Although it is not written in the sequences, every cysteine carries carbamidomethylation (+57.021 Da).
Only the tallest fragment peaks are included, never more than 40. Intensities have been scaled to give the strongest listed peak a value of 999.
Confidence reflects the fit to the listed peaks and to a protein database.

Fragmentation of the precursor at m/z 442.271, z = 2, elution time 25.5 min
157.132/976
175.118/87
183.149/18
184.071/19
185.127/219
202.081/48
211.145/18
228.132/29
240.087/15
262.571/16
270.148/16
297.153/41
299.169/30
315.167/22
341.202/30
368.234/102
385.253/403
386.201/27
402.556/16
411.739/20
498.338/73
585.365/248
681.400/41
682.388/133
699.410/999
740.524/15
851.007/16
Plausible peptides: {"AINSIPLR": 0.50, "AINSIPIR": 0.50}
The I/L forms fit the peaks equally well.
Precursor neutral mass: 882.527 Da
Peak annotations for the leading candidate:
a2	157.132
y1	175.118
internal NS-H2O	184.071
b2	185.127
internal NS	202.081
internal IN	228.132
internal INS-H2O	297.153
b3	299.169
internal INS	315.167
y6-H2O++	341.202
y3	385.253
b4	386.201
y4	498.338
y5	585.365
y6-H2O	681.400
y6-NH3	682.388
y6	699.410

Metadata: Protein digestion was performed with trypsin. Acquired on Orbitrap Exploris 480 with HCD.